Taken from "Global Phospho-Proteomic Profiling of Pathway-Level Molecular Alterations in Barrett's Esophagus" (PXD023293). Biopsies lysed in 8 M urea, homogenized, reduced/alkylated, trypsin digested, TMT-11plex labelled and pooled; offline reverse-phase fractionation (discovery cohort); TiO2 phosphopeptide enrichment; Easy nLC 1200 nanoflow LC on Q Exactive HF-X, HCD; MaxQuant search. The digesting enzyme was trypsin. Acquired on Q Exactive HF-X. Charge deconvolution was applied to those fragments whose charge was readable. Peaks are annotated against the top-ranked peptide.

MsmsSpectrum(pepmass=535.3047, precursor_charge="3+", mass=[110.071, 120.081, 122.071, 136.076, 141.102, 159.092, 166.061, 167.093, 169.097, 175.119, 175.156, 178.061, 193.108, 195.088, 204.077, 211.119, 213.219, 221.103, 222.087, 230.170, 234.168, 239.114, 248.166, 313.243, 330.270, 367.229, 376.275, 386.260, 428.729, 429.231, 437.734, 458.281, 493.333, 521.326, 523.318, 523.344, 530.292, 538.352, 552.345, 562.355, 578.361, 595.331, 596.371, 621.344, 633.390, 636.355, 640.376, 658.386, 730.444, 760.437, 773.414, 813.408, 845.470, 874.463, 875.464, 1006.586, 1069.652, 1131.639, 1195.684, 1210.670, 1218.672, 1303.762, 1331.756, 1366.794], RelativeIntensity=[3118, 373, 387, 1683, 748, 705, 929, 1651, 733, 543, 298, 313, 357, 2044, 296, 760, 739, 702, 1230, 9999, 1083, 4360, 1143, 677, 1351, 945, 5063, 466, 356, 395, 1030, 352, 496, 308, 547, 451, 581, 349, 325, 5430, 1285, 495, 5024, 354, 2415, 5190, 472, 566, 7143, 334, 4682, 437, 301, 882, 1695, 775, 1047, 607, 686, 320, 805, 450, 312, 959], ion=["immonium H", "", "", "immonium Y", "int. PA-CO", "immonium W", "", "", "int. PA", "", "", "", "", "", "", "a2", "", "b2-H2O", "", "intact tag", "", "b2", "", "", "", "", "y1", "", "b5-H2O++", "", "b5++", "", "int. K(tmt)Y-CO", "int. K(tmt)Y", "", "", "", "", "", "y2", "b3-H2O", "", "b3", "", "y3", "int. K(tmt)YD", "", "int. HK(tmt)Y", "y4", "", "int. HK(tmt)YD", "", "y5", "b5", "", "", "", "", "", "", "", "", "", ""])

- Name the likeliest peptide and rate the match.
  * THK(tmt)YDPAWK(tmt) (prob. 99%)

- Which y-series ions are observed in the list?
  y1, y2, y3, y4 and y5.

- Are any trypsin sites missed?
  The sequence shows 1: after K3.

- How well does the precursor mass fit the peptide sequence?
  The calculated m/z is 535.3047, so the error is -0.1 ppm.

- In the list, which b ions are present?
  b2, b3 and b5.